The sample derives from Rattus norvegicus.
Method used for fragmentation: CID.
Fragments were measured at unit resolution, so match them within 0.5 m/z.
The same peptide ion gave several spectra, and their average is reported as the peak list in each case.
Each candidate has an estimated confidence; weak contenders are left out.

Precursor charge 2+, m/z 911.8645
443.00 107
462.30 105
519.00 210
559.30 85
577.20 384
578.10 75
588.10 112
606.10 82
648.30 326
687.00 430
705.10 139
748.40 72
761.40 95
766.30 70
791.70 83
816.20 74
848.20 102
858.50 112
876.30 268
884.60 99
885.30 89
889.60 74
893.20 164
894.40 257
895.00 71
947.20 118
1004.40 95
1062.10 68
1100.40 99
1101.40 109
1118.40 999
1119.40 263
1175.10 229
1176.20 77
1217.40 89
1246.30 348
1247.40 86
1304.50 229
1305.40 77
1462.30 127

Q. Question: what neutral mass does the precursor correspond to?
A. With 1.00728 as the proton mass, (m/z − 1.00728) × 2 = 1821.714 Da.

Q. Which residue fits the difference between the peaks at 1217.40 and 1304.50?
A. Between the peaks lies a gap of 87.10, matching serine (S), for which the residue mass is 87.03.

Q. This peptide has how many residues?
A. Its length is 16 residues.

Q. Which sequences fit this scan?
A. C[+39.9949]EDMSVNQDLADTDAR
Estimated confidence: 99%

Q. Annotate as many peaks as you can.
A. 462.30 (y4+) | 519.00 (b4+) | 577.20 (y5+) | 588.10 (b5-H2O+) | 606.10 (b5+) | 648.30 (y6+) | 687.00 (b6-H2O+) | 705.10 (b6+) | 761.40 (y7+) | 876.30 (y8+) | 947.20 (b8+) | 1004.40 (y9+) | 1062.10 (b9+) | 1100.40 (y10-H2O+) | 1101.40 (y10-NH3+) | 1118.40 (y10+) | 1119.40 (y10+ 13C) | 1217.40 (y11+) | 1246.30 (b11+) | 1247.40 (b11+ 13C) | 1304.50 (y12+) | 1305.40 (y12+ 13C) | 1462.30 (b13+)

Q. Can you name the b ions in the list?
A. b4, b5, b6, b8, b9, b11 and b13.

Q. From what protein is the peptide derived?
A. Annexin A1 (Anxa1, P07150), residues 189 to 204.

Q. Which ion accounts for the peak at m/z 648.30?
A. The peak at m/z 648.30 comes from y6+, that is, the last 6 residues (ADTDAR), charge 1+.